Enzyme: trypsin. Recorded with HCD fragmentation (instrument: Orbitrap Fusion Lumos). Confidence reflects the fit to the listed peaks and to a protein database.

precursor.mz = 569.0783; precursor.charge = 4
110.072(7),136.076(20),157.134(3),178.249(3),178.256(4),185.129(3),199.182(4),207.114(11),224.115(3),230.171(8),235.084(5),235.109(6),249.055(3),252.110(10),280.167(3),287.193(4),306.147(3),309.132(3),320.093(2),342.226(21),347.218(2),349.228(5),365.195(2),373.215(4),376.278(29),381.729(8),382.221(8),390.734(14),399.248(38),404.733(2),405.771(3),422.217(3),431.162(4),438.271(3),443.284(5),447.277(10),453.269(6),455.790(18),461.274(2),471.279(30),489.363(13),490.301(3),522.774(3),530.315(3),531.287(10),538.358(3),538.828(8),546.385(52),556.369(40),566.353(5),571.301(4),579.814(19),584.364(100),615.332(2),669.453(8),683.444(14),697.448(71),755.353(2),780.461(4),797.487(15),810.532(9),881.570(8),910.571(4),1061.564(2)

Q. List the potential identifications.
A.
* (+229.16)-GPSIIIAYAPC(+47.98)INHGLK(+229.16)	fairly confident, 90%

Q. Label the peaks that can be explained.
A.
b4	584.364
b5	697.448
y3	546.385
a4	556.369
y5^2+	399.248
b3	471.279
y1	376.278
y4^2+	342.226
Y immonium	136.076
y8^2+	579.814
y6^2+	455.790
y5	797.487
y5-NH3^2+	390.734
y4	683.444
y2	489.363
internal AY-CO	207.114
internal NH	252.110
y6-NH3^2+	447.277
y7^2+	531.287
b6	810.532
whole tag	230.171
a5	669.453
b7	881.570
H immonium	110.072
internal AY	235.109
b3-H2O	453.269
b4-H2O	566.353
a3	443.284
y6	910.571
b1	287.193
y8-NH3^2+	571.301
y5-NH3	780.461
internal INHG	422.217
internal NHG	309.132
internal IA-CO	157.134
internal PC(+47.98)	249.055
internal IA	185.129
internal NH-CO	224.115
internal AYA	306.147
y7-NH3^2+	522.774
internal INH	365.195
internal APC(+47.98)	320.093
y9^2+	615.332
y7	1061.564

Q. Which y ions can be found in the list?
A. y1, y2, y3, y4, y5, y6, y7, y8 and y9.

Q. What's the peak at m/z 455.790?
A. Identity of m/z 455.790: y6^2+ - the last 6 residues (INHGLK), charge 2+.

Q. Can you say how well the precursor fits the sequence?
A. The m/z should be 569.0737 in theory, so the error is +8.2 ppm.

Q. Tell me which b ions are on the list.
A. b1, b3, b4, b5, b6 and b7.